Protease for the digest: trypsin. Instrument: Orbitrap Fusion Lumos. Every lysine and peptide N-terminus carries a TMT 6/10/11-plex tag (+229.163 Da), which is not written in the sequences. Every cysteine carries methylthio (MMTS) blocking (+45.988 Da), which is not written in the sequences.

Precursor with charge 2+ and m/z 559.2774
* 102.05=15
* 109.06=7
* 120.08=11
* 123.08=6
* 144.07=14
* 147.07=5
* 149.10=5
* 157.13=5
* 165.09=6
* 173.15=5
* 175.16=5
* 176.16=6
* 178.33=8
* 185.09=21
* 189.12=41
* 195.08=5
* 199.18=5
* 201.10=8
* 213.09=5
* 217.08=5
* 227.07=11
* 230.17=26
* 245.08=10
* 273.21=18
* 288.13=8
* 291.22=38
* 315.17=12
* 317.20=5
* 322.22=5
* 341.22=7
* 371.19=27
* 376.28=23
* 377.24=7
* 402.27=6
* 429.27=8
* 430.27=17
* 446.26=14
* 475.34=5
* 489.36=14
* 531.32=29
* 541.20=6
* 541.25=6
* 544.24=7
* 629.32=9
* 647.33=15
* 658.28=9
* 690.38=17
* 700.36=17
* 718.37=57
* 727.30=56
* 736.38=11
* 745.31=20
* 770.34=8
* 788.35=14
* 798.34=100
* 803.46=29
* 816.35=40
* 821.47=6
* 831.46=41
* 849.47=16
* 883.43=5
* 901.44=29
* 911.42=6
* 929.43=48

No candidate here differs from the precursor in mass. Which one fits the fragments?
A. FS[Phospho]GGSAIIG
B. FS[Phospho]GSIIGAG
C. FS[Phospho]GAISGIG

Best fit: A

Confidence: 99%
Peak identities: 120.08 (immonium F), 189.12 (y2), 230.17 (tag ion), 377.24 (b1), 446.26 (b2-H3PO4), 544.24 (b2), 647.33 (b5-H3PO4), 658.28 (b4), 718.37 (b6-H3PO4), 727.30 (b5-H2O), 745.31 (b5), 788.35 (a6), 798.34 (b6-H2O), 816.35 (b6), 831.46 (b7-H3PO4), 901.44 (a7), 911.42 (b7-H2O), 929.43 (b7)